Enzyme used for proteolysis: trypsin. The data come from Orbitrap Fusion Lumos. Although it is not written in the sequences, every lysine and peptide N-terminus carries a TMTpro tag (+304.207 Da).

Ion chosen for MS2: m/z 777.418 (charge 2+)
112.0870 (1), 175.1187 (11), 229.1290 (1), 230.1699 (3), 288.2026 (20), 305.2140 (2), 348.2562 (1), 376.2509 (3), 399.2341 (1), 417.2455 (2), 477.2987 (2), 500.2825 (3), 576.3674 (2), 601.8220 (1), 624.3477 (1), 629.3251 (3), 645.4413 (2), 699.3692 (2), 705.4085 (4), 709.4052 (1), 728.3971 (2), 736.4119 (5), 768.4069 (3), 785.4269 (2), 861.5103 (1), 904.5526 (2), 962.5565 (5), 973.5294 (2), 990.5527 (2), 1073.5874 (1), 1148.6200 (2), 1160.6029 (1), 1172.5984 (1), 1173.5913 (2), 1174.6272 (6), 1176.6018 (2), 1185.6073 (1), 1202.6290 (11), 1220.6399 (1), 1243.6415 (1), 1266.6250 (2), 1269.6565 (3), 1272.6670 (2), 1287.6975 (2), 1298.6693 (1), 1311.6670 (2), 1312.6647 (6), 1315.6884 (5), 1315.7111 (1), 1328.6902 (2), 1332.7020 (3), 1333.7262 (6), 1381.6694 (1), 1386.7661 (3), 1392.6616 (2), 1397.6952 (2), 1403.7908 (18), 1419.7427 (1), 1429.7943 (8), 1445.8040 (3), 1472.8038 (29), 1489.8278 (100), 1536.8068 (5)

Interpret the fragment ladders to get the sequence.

The precursor ion (m/z 777.418, charge 2+) has a neutral mass of 1552.821 Da.

y series, read from the C-terminus, starting from water plus a proton (19.018):
y1 175.1187: +156.1009 = R
y2 288.2026: +113.0839 = L/I
y3 417.2455: +129.0429 = E
The whole peptide (MH+) lies 1136.58 above the last y ion, matching a stretch of undetermined residues

b fragments, read from the N-terminus, starting with one proton (1.007):
b1 376.2509: +375.2436 = A with the terminal +304.21
b2 477.2987: +101.0478 = T
b3 576.3674: +99.0687 = V
b4 705.4085: +129.0411 = E
b5 861.5103: +156.1018 = R
b6 990.5527: +129.0424 = E
b8 1266.6250: +276.0723 = a gap, perhaps E + M(+15.99)
What is left from the last b ion to MH+ less water: 269.19 = a gap, perhaps L/I + R

From b 990.5527, y 417.2455 and the neutral mass: 147.04 = M(+15.99)

The sequence assigned to this spectrum is ATVEREM(ox)ELR, and its computed mass is 1552.820 Da. The masses do not tell L from I, so that choice is not read from the ladders.

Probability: 0.99
Peak annotations:
R-17 immonium: 112.09
y1: 175.12
y2: 288.20
cleaved tag: 305.21
a1: 348.26
b1: 376.25
y3-18: 399.23
y3: 417.25
b2: 477.30
y4-64: 500.28
b3: 576.37
y5-64: 629.33
b4: 705.41
p-18^2: 768.41
y6-64: 785.43
b5: 861.51
a6: 962.56
b6-17: 973.53
b6: 990.55
b7-64: 1073.59
b8-64: 1202.63
b8: 1266.63
b9-64: 1315.71